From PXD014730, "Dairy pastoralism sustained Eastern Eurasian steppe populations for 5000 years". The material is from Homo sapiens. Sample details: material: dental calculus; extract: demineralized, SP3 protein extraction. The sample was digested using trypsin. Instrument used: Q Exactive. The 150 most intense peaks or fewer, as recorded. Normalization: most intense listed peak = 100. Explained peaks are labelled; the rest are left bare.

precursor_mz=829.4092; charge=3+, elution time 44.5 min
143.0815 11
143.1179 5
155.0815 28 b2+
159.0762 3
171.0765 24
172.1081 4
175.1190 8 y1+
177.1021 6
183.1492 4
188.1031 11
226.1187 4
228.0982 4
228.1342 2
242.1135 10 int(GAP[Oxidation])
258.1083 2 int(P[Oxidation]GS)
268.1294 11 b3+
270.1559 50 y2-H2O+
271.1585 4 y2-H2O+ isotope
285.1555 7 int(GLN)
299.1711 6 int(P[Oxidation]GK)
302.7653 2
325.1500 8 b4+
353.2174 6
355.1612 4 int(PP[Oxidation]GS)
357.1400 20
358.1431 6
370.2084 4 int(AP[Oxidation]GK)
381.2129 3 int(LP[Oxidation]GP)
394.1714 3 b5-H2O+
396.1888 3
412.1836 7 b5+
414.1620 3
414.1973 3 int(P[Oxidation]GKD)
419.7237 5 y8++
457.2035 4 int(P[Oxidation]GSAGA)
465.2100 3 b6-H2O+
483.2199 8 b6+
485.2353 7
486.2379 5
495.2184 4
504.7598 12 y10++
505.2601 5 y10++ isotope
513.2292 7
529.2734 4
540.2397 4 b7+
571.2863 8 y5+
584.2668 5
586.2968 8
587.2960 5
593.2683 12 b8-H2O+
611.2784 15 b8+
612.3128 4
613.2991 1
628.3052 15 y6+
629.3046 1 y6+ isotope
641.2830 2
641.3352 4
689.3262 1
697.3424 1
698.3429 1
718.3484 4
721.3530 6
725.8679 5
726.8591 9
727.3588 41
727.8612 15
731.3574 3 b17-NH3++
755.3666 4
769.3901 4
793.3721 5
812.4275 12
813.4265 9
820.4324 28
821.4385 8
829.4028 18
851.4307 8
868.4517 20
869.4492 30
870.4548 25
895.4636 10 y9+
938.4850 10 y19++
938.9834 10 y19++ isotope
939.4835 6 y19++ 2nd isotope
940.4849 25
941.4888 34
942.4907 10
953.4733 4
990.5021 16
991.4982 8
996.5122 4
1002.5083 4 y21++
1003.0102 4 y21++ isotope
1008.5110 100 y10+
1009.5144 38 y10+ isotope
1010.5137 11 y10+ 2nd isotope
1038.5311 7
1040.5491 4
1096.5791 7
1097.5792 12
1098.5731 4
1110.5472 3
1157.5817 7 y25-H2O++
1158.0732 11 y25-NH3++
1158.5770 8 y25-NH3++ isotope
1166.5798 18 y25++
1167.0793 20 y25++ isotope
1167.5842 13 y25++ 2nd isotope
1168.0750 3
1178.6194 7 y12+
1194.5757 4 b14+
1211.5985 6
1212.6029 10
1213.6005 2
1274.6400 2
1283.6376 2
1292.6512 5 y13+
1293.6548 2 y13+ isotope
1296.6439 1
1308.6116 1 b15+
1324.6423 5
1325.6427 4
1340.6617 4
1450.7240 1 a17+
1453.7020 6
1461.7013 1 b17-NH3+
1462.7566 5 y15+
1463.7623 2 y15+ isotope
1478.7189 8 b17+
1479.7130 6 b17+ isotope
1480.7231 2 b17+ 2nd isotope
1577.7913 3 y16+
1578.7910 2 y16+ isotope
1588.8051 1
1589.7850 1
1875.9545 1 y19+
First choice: GPP[Oxidation]GSAGAP[Oxidation]GKDGLNGLP[Oxidation]GPIGP[Oxidation]P[Oxidation]GP[Oxidation]R 0.40
Neutral mass: 2485.206 Da